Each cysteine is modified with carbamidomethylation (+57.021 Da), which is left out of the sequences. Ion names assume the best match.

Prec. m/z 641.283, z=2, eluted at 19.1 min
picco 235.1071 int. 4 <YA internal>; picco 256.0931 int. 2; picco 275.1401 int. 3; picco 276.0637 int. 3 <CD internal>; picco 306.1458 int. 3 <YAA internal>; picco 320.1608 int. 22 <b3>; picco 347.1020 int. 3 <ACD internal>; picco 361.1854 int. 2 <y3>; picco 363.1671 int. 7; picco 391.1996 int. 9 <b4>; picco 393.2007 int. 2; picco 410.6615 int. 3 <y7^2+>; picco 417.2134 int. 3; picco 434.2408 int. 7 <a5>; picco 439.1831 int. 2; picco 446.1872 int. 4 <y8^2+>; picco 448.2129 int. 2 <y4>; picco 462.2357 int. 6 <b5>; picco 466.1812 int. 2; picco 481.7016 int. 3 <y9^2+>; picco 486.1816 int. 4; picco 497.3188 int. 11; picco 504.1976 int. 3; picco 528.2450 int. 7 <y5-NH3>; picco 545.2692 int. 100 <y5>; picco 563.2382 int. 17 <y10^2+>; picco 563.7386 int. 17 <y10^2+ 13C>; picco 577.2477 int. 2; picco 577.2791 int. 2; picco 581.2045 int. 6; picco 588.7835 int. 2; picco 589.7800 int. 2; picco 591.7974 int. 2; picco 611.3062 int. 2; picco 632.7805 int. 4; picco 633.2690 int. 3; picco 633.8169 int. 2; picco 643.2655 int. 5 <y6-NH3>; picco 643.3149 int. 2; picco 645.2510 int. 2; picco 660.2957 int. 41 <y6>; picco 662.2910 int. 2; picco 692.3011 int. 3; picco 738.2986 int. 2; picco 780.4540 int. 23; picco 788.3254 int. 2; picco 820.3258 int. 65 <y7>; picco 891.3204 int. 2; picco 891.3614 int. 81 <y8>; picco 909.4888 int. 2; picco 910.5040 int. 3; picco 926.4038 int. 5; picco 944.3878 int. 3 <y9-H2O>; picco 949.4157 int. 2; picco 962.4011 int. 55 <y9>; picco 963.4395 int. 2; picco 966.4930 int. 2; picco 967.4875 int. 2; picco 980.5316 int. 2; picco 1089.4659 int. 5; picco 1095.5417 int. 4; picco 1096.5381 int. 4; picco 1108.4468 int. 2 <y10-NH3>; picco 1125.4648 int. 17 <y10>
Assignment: GVYAACDPSGER
Posterior probability: 99%
Alternatives: -
Chemical formula: C52H80N16O20S; Calculated monoisotopic mass: 1280.5456 Da; Intensity explained: 78%; Cleavages seen: 8 of 11; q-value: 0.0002; Stretches of unproven order: G1-V2, G10-R12
Another precursor seems to contribute: GHYAYDCEIR/2 at m/z 642.28, with 577.2791 = y4, 692.3011 = y5, 926.4038 = y7, 1089.4659 = y8

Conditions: This sample is of Adineta vaga origin. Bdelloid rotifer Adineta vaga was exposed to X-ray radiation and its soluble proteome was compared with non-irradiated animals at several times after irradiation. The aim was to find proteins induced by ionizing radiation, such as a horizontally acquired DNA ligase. Recorded for this sample: material: whole animal soluble protein extract. The protein sample was treated with trypsin for digestion. Instrument of acquisition: timsTOF Pro.